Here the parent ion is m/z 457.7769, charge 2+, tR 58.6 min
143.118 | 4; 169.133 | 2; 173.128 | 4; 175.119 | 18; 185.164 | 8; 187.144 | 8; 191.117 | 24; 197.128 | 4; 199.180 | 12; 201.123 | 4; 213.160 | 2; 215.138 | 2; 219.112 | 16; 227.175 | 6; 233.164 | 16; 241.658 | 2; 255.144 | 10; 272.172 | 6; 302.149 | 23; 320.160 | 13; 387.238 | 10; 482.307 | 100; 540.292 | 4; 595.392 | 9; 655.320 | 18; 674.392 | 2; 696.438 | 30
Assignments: y1 (175.119); int(TI-CO) (187.144); a2 (191.117); int(TI-H2O) (197.128); int(TI) (215.138); b2 (219.112); y4^2 (241.658); y2-NH3 (255.144); y2 (272.172); b3-H2O (302.149); b3 (320.160); y4 (482.307); y5 (595.392); y6 (696.438)
ID: AFTIPLPR
Probability: 99%
PTMs: none
Molecular formula: C44H71N11O10
Monoisotopic mass: 913.5385 Da
Error: +0.8 ppm
Cleavages seen: 5 of 7
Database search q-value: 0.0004
Neutral mass: 913.539 Da
Residues the ladder does not order: A1-F2, P5-L6

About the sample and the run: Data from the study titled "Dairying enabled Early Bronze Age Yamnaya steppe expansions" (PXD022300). Ancient dental calculus from individuals of the western Eurasian steppe, from the Eneolithic to the Late Bronze Age, was analysed by shotgun palaeoproteomics. The aim was to detect dietary milk proteins and their animal source, and to test whether dairying began at the start of the Early Bronze Age. Each run is one individual's calculus extract. Conditions of this sample: organism: Homo sapiens; material: dental calculus (ancient). Protein digestion was performed with trypsin. Note that the instrument was Q Exactive HF.